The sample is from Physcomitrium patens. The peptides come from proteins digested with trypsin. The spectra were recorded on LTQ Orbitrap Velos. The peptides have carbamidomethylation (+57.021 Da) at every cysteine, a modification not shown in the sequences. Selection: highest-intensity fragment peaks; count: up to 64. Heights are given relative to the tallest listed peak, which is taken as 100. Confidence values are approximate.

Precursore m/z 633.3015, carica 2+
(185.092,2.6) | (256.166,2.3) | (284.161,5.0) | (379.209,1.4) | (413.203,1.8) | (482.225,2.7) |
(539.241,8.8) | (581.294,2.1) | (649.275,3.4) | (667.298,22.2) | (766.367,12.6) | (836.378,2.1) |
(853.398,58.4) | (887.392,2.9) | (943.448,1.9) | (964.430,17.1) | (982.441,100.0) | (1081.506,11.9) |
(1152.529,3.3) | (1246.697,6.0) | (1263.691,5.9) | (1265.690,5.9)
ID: [Acetyl]-AAVESVQCFGR
Conf.: confident
Formula: C53H84N16O18S; Theoretical neutral mass: 1264.5870 Da; Precursor mass error: +1.1 ppm; Matched intensity: 91%; Protein match: 30S ribosomal protein S9, chloroplastic (LOC112286269, A9TBI3); Residues: 2-12; Taxon: Physcomitrium patens; Residues the ladder does not order: A1-A2, F9-R11
Explained peaks: y3+ = 379.21 | y4+ = 539.24 | y5+ = 667.30 | y6+ = 766.37 | y7+ = 853.40 | y8+ = 982.44 | y9+ = 1081.51 | b2+ = 185.09 | b3+ = 284.16 | b4+ = 413.20 | b8+ = 887.39 | y7-NH3+ = 836.38 | y8-H2O+ = 964.43 | b5-H2O+ = 482.23 | b6-H2O+ = 581.29 | a3+ = 256.17